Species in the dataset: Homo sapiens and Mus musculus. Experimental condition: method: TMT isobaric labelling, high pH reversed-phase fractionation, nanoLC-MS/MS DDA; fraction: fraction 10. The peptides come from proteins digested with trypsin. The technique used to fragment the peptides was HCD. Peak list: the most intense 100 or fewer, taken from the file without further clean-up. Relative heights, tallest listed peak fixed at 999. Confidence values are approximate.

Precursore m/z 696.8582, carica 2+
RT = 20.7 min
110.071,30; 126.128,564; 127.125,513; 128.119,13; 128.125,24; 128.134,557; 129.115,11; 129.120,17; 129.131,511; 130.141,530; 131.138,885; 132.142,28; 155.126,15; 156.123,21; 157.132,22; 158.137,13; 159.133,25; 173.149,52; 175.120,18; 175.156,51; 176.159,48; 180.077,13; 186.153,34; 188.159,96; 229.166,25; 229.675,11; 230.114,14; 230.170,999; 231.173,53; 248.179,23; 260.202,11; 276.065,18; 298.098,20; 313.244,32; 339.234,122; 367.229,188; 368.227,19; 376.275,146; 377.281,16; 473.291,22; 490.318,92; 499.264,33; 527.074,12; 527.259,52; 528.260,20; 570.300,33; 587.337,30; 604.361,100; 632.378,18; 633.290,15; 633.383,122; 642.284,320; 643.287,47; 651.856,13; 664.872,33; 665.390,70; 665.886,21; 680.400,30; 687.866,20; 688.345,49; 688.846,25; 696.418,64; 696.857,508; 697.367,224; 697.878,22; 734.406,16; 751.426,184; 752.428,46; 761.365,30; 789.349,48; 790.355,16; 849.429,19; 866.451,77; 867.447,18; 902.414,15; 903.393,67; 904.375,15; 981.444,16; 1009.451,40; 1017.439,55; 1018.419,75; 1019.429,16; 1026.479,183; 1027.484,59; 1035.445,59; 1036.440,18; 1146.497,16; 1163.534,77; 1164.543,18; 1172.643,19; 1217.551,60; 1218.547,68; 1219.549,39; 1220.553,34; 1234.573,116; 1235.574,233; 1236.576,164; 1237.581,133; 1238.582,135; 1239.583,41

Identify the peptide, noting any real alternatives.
{"[TMT6plex]-HC[Carbamidomethyl]DFNNK[TMT6plex]": "99%"}

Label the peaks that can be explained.
imm H = 110.07 | tag reporter = 126.13 | tag reporter = 127.13 | tag reporter = 128.13 | tag reporter = 128.13 | tag reporter = 129.13 | tag reporter = 130.14 | tag reporter = 131.14 | tag reporter isotope = 132.14 | intact tag = 230.17 | intact tag isotope = 231.17 | int(C[Carbamidomethyl]D) = 276.07 | a1 = 339.23 | b1 = 367.23 | y1 = 376.28 | y1 isotope = 377.28 | y2-NH3 = 473.29 | y2 = 490.32 | a2 = 499.26 | b2 = 527.26 | b2 isotope = 528.26 | y3-NH3 = 587.34 | y3 = 604.36 | b3 = 642.28 | b3 isotope = 643.29 | prec-NH3 2+ = 688.35 | prec-NH3 2+ isotope = 688.85 | prec 2+ = 696.86 | y4-NH3 = 734.41 | y4 = 751.43 | y4 isotope = 752.43 | b4 = 789.35 | b4 isotope = 790.36 | y5-NH3 = 849.43 | y5 = 866.45 | y5 isotope = 867.45 | b5 = 903.39 | y6-NH3 = 1009.45 | b6 = 1017.44 | y6 = 1026.48 | y6 isotope = 1027.48

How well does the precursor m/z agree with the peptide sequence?
Compared with the calculated m/z (696.8584), the error amounts to -0.2 ppm.

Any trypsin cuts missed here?
No missed sites.

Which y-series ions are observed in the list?
y1, y2, y3, y4, y5 and y6.